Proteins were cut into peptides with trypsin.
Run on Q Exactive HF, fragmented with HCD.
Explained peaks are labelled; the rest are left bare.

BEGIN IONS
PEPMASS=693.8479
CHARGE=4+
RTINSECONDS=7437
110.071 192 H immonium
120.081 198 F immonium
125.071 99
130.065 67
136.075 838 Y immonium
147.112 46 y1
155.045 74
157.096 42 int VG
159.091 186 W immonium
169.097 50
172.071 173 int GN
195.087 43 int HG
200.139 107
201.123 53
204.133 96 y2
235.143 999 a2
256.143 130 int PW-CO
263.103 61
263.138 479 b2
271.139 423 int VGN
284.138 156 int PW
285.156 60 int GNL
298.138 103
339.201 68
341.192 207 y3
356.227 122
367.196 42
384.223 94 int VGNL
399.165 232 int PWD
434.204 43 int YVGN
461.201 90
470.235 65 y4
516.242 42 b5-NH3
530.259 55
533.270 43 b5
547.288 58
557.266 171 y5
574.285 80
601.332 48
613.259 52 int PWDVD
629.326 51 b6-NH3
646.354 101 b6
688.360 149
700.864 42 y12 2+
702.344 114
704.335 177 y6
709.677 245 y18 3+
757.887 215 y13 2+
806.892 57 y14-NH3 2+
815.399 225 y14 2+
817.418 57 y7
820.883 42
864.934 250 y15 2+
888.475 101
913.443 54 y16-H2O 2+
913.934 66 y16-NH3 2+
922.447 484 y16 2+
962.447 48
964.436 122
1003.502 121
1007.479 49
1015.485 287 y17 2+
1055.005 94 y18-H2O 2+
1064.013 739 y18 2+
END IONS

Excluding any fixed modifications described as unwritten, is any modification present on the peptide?
No, there is none to report.

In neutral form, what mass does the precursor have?
From (m/z − 1.00728) × 4 we get 2771.362 Da.

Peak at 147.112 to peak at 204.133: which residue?
The match is glycine (G): gap 57.021, residue mass 57.021.

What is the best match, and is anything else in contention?
VYVGNLPWDVDNGRLEQLFSEHGK
Confidence in the match: confident, 99%
Lower-ranked matches: -

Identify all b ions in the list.
b2, b5 and b6.

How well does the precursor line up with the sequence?
The error is -1.5 ppm relative to the theoretical m/z of 693.8490.

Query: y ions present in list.
y1, y2, y3, y4, y5, y6, y7, y12, y13, y14, y15, y16, y17 and y18.

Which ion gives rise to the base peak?
The signal at m/z 235.143 corresponds to a2, namely the first 2 residues (VY), charge 1+, minus CO.